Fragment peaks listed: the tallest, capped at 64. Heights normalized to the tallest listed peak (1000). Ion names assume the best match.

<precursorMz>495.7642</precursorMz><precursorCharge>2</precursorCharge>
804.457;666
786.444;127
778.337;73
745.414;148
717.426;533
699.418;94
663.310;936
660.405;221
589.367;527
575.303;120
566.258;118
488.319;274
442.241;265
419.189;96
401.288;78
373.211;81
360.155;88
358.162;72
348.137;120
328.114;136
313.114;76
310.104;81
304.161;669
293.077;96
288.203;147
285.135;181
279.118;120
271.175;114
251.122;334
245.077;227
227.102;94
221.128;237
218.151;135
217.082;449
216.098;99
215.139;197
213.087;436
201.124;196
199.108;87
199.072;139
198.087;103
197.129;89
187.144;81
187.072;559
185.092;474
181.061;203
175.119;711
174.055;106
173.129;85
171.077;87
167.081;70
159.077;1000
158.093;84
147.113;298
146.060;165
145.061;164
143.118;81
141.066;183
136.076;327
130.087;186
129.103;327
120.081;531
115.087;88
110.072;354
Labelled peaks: 175.119 (y1 +R), 288.203 (y2 +L), 401.288 (y3 +L), 488.319 (y4 +S), 589.367 (y5 +T), 660.405 (y6 +A), 717.426 (y7 +G), 804.457 (y8 +S), 187.072 (b2 +DA), 158.093 (y1-NH3), 271.175 (y2-NH3), 699.418 (y7-H2O), 786.444 (y8-H2O), 313.114 (b4-H2O), 159.077 (a2), 198.087 (internal-ASG-H2O), 216.098 (internal-ASG), 373.211 (internal-ATSL)
Proposed sequence: DASGATSLLR (very strong)
Modified residues: none
Mass error: -0.3 ppm
Intensity explained: 36%
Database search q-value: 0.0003
Protein: Solute carrier family 25 member 35-like (LOC126910599, A0A9R0D107)
Position in protein: 109-118
Observed mass: 989.514 Da

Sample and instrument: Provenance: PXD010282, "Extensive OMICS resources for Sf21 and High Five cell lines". Organisms in this study: Spodoptera frugiperda and Trichoplusia ni. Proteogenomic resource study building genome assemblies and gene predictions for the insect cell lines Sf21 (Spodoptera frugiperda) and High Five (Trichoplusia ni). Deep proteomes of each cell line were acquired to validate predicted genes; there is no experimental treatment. Sample details: strain: Sf21; material: cells; extract: tryptic peptides, high pH reversed-phase prefractionated; method: MaxQuant Andromeda peak list, HCD FTMS. Protein cleavage by trypsin. Note that fragments of known charge are reported as if singly charged.